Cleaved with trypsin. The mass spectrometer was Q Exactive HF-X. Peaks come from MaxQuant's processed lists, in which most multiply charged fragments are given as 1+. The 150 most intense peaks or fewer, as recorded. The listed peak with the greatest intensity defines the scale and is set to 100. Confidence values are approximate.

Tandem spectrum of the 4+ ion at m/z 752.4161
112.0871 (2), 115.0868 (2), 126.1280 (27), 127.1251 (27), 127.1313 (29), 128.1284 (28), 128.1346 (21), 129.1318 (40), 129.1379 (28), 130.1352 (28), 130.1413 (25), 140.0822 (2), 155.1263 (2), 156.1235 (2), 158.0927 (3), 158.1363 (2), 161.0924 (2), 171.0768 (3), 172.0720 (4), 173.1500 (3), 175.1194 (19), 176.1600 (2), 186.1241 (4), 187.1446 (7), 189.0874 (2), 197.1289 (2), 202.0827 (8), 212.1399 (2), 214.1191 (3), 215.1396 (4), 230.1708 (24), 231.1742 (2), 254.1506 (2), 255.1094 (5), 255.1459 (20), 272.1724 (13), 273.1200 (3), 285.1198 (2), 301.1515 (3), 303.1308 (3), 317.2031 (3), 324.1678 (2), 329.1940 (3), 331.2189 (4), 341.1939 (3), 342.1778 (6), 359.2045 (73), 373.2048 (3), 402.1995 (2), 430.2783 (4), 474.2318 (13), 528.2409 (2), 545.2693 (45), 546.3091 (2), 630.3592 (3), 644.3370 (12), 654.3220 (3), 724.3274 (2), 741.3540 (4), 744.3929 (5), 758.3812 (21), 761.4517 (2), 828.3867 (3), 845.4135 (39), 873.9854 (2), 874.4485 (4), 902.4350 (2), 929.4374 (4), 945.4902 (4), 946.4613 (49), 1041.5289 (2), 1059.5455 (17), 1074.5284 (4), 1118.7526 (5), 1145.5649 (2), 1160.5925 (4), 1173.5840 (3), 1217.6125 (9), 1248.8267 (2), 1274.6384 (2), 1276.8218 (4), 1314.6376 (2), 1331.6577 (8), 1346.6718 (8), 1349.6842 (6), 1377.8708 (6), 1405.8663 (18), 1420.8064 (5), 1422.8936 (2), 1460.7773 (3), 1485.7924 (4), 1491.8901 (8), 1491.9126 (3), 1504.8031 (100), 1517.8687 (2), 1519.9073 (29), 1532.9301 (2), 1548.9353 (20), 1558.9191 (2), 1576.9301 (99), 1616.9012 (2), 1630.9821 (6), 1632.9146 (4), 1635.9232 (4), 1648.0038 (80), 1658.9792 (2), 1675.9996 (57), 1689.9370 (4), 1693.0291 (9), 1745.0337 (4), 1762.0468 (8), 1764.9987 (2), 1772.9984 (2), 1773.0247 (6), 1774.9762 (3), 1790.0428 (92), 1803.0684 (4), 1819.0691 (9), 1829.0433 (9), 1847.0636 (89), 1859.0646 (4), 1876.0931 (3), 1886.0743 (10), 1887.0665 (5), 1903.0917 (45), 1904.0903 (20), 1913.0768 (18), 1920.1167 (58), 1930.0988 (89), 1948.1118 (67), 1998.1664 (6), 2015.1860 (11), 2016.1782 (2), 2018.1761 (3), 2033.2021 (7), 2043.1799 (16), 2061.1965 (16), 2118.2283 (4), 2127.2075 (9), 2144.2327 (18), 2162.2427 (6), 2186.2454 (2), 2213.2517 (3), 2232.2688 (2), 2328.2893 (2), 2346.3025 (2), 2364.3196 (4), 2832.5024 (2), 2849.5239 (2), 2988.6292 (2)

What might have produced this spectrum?
* [+229.1629]-SSK[+229.1629]K[+229.1629]GTENGVNGTLTSNVADSPR | high

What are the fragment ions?
imm R-NH3 at 112.0871, reporter at 126.1280, reporter at 127.1251, reporter at 127.1313, reporter at 128.1284, reporter at 128.1346, reporter at 129.1318, reporter at 129.1379, reporter at 130.1352, reporter at 130.1413, y1-NH3 at 158.0927, int. TS-CO at 161.0924, int. TS-H2O at 171.0768, int. NG at 172.0720, y1 at 175.1194, int. VN-CO at 186.1241, int. TL-CO at 187.1446, int. TS at 189.0874, int. TL-H2O at 197.1289, int. SN at 202.0827, int. VN at 214.1191, int. TL at 215.1396, cleaved tag at 230.1708, cleaved tag M+1 at 231.1742, int. NGT-H2O at 255.1094, y2-NH3 at 255.1459, y2 at 272.1724, int. NGT at 273.1200, int. TSN-H2O at 285.1198, int. SNV at 301.1515, int. TSN at 303.1308, b1 at 317.2031, y3-H2O at 341.1939, y3-NH3 at 342.1778, y3 at 359.2045, int. TSNV at 402.1995, y4 at 474.2318, y5-NH3 at 528.2409, y5 at 545.2693, y6 at 644.3370, y7-NH3 at 741.3540, y7 at 758.3812, y8-NH3 at 828.3867, y8 at 845.4135, y9-NH3 at 929.4374, y9 at 946.4613, y10-H2O at 1041.5289, y10 at 1059.5455, b4 at 1118.7526, y11 at 1160.5925, y12 at 1217.6125, a6 at 1248.8267, b6 at 1276.8218, y13-NH3 at 1314.6376, y13 at 1331.6577, a7 at 1377.8708, b7 at 1405.8663, a8 at 1491.9126, b8 at 1519.9073, a9 at 1548.9353, b9-H2O at 1558.9191, b9 at 1576.9301, a10 at 1648.0038, b10-NH3 at 1658.9792, b10 at 1675.9996, a11 at 1762.0468, b11-NH3 at 1773.0247, b11 at 1790.0428, a12 at 1819.0691, b12-H2O at 1829.0433, b12 at 1847.0636, a13 at 1920.1167, b13-H2O at 1930.0988, b13 at 1948.1118, a14 at 2033.2021, b14-H2O at 2043.1799, b14 at 2061.1965, b15-H2O at 2144.2327, b15 at 2162.2427, b17-NH3 at 2346.3025

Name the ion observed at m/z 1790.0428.
The ion at m/z 1790.0428 is b11, corresponding to the first 11 residues (SSKKGTENGVN), charge 1+.